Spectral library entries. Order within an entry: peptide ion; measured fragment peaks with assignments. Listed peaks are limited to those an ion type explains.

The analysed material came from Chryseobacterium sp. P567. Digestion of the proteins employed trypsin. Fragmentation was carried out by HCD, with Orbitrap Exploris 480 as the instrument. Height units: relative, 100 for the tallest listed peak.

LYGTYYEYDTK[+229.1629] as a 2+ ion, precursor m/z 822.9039
136.08 100 imm. Y
159.08 6 int GT
221.09 7 int YG
230.17 22 tag ion
237.12 10 int TY-CO
247.11 3 int TY-H2O
249.16 58 a2+
265.12 11 int TY
277.15 27 b2+
293.11 11 int YE
299.14 15 int YY-CO
304.13 37 int YGT-H2O
322.14 19 int YGT
327.13 9 int YY
334.18 13 b3+
376.28 26 y1+
407.23 3 a4+
417.21 11 b4-H2O+
428.18 2 int TYY
435.22 6 b4+
456.18 6 int YYE
477.32 87 y2+
485.20 5 int YGTY
574.34 3 y3-H2O+
580.28 4 b5-H2O+
592.35 47 y3+
737.40 3 y4-H2O+
755.41 74 y4+
866.44 14 y5-H2O+
884.45 62 y5+
1029.51 4 y6-H2O+
1047.52 65 y6+
1210.58 24 y7+
1311.63 4 y8+
1350.64 3 y9-H2O+
1368.65 15 y9+
Estimated confidence: very high, 99%

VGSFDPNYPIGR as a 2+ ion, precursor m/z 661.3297
120.08 17 imm. F
136.08 2 imm. Y
145.06 5 int GS
157.10 14 b2+
175.12 6 y1+
183.15 2 int PI-CO
207.11 11 int SF-CO
211.14 2 int PI
212.10 10 int PN
226.12 5 b3-H2O+
232.14 6 y2+
235.11 5 int SF
244.13 9 b3+
263.10 7 int FD
327.13 2 int DPN
345.22 2 y3+
350.14 5 int SFD
375.17 6 int PNY
400.21 2 y7-NH3++
407.16 5 int GSFD
408.72 7 y7++
425.25 7 y4-NH3+
442.28 24 y4+
488.21 2 b5-H2O+
506.22 2 b5+
605.34 10 y5+
702.36 3 y6-NH3+
719.38 8 y6+
799.41 4 y7-NH3+
816.43 100 y7+
931.46 11 y8+
1078.53 3 y9+
1165.56 2 y10+
1222.58 6 y11+
Estimated confidence: very high, 99%

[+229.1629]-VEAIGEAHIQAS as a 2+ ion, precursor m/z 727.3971
110.07 100 imm. H
181.11 3 int AH-CO
187.07 3 int GE
200.10 2 int QA
209.10 4 int AH
223.16 3 int HI-CO
230.17 11 tag ion
242.15 7 int IQ
251.15 3 int HI
287.13 5 y3-H2O+
301.24 2 a1+
305.15 2 y3+
322.19 3 int AHI
329.24 5 b1+
450.25 3 int AHIQ
458.28 5 b2+
518.78 58 b8++
529.32 9 b3+
555.29 2 y5+
575.33 11 b9++
639.36 11 b10++
642.40 14 b4+
674.88 2 b11++
699.42 11 b5+
718.89 2 parent-NH3++
800.47 5 a6+
828.47 40 b6+
871.51 4 a7+
881.49 2 b7-H2O+
899.50 88 b7+
1008.57 4 a8+
1036.56 8 b8+
Estimated confidence: very high, 99%

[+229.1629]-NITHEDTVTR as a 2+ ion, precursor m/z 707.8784
110.07 7 imm. H
112.09 5 imm. R-NH3
158.09 6 y1-NH3+
175.12 51 y1+
230.17 38 tag ion
259.14 12 y2-NH3+
316.22 6 a1+
344.21 59 b1+
375.24 5 y3+
412.73 16 b5++
429.30 21 a2+
457.30 34 b2+
470.24 45 b6++
476.28 100 y4+
511.76 49 b7-H2O++
520.76 31 b7++
558.34 41 b3+
561.29 6 b8-H2O++
570.30 4 b8++
591.31 21 y5+
611.82 10 b9-H2O++
667.41 5 a4+
695.40 22 b4+
698.87 38 parent-H2O++
720.35 9 y6+
824.44 12 b5+
857.41 17 y7+
939.47 48 b6+
958.46 41 y8+
1022.51 5 b7-H2O+
1040.51 12 b7+
1071.54 21 y9+
1139.58 6 b8+
Estimated confidence: very high, 99%

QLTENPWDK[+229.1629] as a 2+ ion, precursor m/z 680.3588
159.09 2 imm. W
197.13 17 int LT-H2O
203.10 4 int TE-CO
213.09 5 int TE-H2O
214.16 26 a2+
215.14 2 int LT
224.14 11 b2-H2O+
225.12 9 b2-NH3+
226.08 3 int EN-H2O
230.17 20 tag ion
231.10 11 int TE
242.15 12 b2+
244.09 3 int EN
256.14 4 int PW-CO
284.14 3 int PW
325.19 6 b3-H2O+
326.17 11 b3-NH3+
327.13 3 int TEN-H2O
343.20 6 b3+
345.14 7 int TEN
376.28 49 y1+
387.72 15 y4++
399.16 3 int PWD
454.23 6 b4-H2O+
472.24 2 b4+
491.30 33 y2+
568.27 6 b5-H2O+
569.26 2 b5-NH3+
660.36 2 y3-NH3+
671.35 7 parent-H2O++
677.38 26 y3+
756.42 4 y4-H2O+
774.43 100 y4+
871.45 4 y5-NH3+
888.48 19 y5+
999.51 2 y6-H2O+
1000.49 2 y6-NH3+
1017.52 9 y6+
1118.57 15 y7+
Estimated confidence: very high, 99%